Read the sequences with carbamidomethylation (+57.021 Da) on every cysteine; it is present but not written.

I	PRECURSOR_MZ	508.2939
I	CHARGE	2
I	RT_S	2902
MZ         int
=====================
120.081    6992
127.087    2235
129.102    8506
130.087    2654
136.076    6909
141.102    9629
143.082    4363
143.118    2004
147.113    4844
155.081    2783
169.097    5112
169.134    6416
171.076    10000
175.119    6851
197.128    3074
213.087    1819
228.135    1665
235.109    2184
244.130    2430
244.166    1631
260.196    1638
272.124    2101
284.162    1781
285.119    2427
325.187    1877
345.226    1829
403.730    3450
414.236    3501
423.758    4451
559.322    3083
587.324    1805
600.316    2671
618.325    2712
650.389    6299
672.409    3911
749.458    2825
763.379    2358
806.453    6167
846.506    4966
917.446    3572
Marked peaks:
m/z 129.102: y1-H2O
m/z 147.113: y1
m/z 672.409: y6
m/z 559.322: y5
m/z 130.087: y1-NH3
m/z 213.087: b2-H2O
m/z 260.196: y2
Top hit: ETILNNALK (90%)
Modified residues: none | Calculated monoisotopic mass: 1014.5710 Da | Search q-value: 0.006

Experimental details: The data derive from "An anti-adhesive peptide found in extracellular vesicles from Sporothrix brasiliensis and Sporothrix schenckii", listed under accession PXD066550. Organism(s): Sporothrix sp. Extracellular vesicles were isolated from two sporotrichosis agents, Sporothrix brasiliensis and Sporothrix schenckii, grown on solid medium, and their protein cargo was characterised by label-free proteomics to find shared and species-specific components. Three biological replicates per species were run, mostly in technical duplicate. The digestion used trypsin. The fragmentation method was HCD, and the measurements were made on Orbitrap Exploris 480.